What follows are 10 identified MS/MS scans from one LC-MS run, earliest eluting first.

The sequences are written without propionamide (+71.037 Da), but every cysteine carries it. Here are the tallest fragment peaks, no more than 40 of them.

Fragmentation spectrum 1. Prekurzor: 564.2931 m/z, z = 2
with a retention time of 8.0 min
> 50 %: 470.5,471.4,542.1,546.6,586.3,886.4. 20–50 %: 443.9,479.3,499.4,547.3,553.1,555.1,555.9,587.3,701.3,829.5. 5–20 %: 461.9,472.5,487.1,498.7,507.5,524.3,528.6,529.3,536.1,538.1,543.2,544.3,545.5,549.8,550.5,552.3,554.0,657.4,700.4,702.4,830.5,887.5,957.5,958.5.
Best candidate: LQGKDPNAER [99%]
Assignments: 443.9 -> y8^2+, 524.3 -> b5-18, 586.3 -> y5, 587.3 -> y5 isotope, 701.3 -> y6, 702.4 -> y6 isotope, 829.5 -> y7, 830.5 -> y7 isotope, 886.4 -> y8, 887.5 -> y8 isotope

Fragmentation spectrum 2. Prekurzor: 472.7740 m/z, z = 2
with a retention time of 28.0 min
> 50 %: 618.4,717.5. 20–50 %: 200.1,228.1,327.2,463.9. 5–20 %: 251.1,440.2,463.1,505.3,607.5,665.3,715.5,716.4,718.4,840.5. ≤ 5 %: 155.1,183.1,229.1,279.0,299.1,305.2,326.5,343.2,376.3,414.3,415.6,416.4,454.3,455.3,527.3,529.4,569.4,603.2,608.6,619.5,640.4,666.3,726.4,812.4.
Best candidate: NLVLEASAK [99%]
Assignments: 200.1 -> a2 or y2-18, 228.1 -> b2, 299.1 -> a3, 305.2 -> y3, 327.2 -> b3, 376.3 -> y4, 440.2 -> b4, 463.9 -> parent-18^2+, 505.3 -> y5, 618.4 -> y6, 619.5 -> y6 isotope, 640.4 -> b6, 717.5 -> y7, 718.4 -> y7 isotope

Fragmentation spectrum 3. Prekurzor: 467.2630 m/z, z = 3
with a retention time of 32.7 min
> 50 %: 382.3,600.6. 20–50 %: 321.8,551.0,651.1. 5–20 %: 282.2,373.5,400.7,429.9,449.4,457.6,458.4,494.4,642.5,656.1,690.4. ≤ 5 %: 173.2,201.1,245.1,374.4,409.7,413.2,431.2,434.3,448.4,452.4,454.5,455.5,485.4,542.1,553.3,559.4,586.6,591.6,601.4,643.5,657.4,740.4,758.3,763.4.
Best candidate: VTVLETDPELKR [99%]
Assignments: 173.2 -> a2, 201.1 -> b2, 282.2 -> b3-18, 321.8 -> y5^2+, 413.2 -> b4, 429.9 -> y7^2+, 494.4 -> y8^2+, 551.0 -> y9^2+, 600.6 -> y10^2+, 642.5 -> y5, 651.1 -> y11^2+, 758.3 -> b7

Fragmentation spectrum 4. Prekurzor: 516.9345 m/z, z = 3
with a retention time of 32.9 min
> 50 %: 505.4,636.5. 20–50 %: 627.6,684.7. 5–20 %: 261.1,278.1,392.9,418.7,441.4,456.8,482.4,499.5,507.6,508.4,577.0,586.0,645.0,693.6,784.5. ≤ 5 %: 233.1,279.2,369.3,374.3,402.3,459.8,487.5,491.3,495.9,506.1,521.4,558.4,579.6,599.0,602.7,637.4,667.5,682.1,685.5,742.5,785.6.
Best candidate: YNTEEKPEAILGGK [99%]
Assignments: 261.1 -> y3, 278.1 -> b2, 374.3 -> y4, 392.9 -> y8^2+, 456.8 -> y9^2+, 491.3 -> b4-17, 508.4 -> b4, 521.4 -> y10^2+, 558.4 -> y6, 586.0 -> y11^2+, 627.6 -> y12-18^2+, 636.5 -> y12^2+, 645.0 -> b11^2+, 684.7 -> y13-18^2+, 693.6 -> y13^2+, 784.5 -> y8, 785.6 -> y8 isotope

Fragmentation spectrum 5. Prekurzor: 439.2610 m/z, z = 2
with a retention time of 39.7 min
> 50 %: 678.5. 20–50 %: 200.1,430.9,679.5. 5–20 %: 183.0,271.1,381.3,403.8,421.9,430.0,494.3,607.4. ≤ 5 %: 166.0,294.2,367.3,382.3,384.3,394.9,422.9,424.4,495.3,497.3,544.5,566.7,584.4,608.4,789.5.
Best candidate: AQALLSFK [99%]
Assignments: 183.0 -> b2-17, 200.1 -> b2, 271.1 -> b3, 381.3 -> y3, 382.3 -> y3 isotope, 384.3 -> b4, 394.9 -> y7-18^2+, 403.8 -> y7^2+, 494.3 -> y4, 495.3 -> y4 isotope, 497.3 -> b5, 584.4 -> b6, 607.4 -> y5, 608.4 -> y5 isotope, 678.5 -> y6, 679.5 -> y6 isotope, 789.5 -> y7-17

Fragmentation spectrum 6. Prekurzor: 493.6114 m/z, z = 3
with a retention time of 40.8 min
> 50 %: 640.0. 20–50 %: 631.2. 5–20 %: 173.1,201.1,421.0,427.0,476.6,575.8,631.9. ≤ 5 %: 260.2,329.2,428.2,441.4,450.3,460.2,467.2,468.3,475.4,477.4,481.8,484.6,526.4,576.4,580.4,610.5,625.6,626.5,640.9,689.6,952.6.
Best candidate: TVQVVPHITDEIK [99%]
Assignments: 173.1 -> a2, 201.1 -> b2, 260.2 -> y2, 329.2 -> b3, 427.0 -> y11^3+, 460.2 -> y12^3+, 476.6 -> y8^2+, 526.4 -> y9^2+, 575.8 -> y10^2+, 610.5 -> b11^2+, 631.2 -> y11-18^2+ or y11-17^2+, 640.0 -> y11^2+, 952.6 -> y8

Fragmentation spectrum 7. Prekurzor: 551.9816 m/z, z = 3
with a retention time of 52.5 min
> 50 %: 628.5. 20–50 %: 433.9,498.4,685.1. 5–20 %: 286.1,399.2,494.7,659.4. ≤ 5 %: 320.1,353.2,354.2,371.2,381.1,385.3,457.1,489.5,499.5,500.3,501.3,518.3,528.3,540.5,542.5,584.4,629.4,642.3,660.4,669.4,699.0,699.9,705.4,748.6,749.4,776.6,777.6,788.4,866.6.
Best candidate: GDLLFLEPGQAKPIR [90%]
Assignments: 286.1 -> b3, 371.2 -> a4, 381.1 -> b4-18, 399.2 -> b4, 433.9 -> y8^2+, 498.4 -> y9^2+, 518.3 -> a5, 528.3 -> b5-18, 628.5 -> y11^2+, 659.4 -> b6, 660.4 -> b6 isotope, 685.1 -> y12^2+, 788.4 -> b7, 866.6 -> y8

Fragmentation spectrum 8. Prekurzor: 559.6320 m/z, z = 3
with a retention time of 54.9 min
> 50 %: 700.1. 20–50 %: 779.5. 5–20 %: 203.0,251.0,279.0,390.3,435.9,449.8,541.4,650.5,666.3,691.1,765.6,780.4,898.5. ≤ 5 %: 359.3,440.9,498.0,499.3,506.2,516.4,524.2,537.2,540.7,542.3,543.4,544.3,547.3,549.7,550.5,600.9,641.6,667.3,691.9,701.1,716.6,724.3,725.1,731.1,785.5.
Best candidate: FMVVHNGIIENYLK [99%]
Assignments: 449.8 -> b8^2+, 600.9 -> y10^2+, 650.5 -> y11^2+, 666.3 -> y5, 667.3 -> y5 isotope, 700.1 -> y12^2+, 765.6 -> y13^2+, 779.5 -> y6, 780.4 -> y6 isotope, 785.5 -> b7, 898.5 -> b8

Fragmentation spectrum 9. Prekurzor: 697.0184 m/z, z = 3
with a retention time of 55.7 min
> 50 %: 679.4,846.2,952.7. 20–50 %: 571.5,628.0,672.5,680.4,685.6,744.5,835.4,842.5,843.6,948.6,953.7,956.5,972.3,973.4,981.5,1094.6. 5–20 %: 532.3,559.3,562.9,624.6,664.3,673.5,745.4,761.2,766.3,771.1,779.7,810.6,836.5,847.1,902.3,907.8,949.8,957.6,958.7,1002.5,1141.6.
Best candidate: KVEAMIYIGQNYFQQEK [99%]
Assignments: 532.3 -> y4, 559.3 -> b5, 571.5 -> y9^2+, 624.6 -> b11^2+, 628.0 -> y10^2+, 672.5 -> b6, 673.5 -> b6 isotope, 679.4 -> y5, 680.4 -> y5 isotope, 779.7 -> b13^2+, 835.4 -> b7, 836.5 -> b7 isotope, 842.5 -> y6, 907.8 -> b15^2+, 948.6 -> b8, 949.8 -> b8 isotope, 956.5 -> y7, 957.6 -> y7 isotope, 972.3 -> b16^2+, 1141.6 -> y9

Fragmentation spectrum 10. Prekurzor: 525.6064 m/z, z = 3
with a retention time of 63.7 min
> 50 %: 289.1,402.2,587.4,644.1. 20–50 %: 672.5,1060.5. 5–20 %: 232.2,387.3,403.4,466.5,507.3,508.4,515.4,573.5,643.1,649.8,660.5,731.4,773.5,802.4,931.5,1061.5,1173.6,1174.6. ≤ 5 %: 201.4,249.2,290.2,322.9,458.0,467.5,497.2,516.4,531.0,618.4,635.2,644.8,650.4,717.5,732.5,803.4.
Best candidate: YIEDPLAEEIIGGR [99%]
Assignments: 232.2 -> y2, 249.2 -> a2, 289.1 -> y3, 322.9 -> y6^2+, 387.3 -> y7^2+, 402.2 -> y4, 403.4 -> y4 isotope, 466.5 -> b8^2+, 515.4 -> y5, 516.4 -> y5 isotope, 531.0 -> b9^2+, 587.4 -> b10^2+, 618.4 -> b5, 644.1 -> b11^2+, 649.8 -> y12^2+, 672.5 -> b12^2+, 731.4 -> b6, 732.5 -> b6 isotope, 773.5 -> y7, 802.4 -> b7, 803.4 -> b7 isotope, 931.5 -> b8, 1060.5 -> b9, 1061.5 -> b9 isotope, 1173.6 -> b10, 1174.6 -> b10 isotope

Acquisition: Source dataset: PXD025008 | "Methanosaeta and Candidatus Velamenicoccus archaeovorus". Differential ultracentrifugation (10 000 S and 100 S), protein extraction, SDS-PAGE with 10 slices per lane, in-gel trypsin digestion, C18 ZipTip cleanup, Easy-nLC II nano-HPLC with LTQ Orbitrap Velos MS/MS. Experimental condition: run type: fraction series; organism: Methanosaeta and Candidatus Velamenicoccus archaeovorus (enrichment culture); material: cells; medium: methanogenic medium with limonene as carbon source; extract: 10 000 S pellet (10kS cells); fraction: gel slice 04. Digestion was done with trypsin. The fragmentation method was CID, and the measurements were made on LTQ Orbitrap Velos. Expect fragment mass errors of up to 0.5 m/z.